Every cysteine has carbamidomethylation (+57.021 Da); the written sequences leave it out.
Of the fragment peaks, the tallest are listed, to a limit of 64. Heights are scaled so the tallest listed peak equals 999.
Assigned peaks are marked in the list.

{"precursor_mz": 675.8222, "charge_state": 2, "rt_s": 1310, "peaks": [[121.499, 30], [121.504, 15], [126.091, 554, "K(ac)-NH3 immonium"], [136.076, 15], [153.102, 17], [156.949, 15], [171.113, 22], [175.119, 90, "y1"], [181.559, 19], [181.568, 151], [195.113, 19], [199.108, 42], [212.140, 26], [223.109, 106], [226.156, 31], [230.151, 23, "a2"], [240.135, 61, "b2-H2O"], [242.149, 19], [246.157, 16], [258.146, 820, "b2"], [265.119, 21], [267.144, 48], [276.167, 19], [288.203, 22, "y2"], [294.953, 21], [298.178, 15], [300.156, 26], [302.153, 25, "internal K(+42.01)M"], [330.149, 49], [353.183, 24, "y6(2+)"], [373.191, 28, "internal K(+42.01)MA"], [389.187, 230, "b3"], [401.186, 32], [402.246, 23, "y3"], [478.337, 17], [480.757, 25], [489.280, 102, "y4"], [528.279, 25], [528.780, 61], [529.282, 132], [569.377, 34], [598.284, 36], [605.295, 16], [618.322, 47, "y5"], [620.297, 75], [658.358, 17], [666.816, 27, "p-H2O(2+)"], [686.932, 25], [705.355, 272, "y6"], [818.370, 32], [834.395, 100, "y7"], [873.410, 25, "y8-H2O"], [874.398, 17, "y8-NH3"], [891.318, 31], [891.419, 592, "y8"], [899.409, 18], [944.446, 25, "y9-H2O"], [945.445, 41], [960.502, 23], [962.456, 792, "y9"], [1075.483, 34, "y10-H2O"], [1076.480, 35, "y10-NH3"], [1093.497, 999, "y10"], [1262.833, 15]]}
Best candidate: SK(+42.01)MAGESESNLR 0.99
Bond coverage: 10 of 11
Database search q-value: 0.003
Protein: Cell division control protein 48 (CDC48, P25694)
Position in protein: 286-297
Species: Saccharomyces cerevisiae
Neutral mass: 1349.630 Da
Peptide ends: one end was not made by the enzyme

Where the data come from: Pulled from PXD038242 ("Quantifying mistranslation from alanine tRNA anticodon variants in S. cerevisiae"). Sample from Saccharomyces cerevisiae. Digest: trypsin. Acquisition: HCD on Orbitrap Eclipse.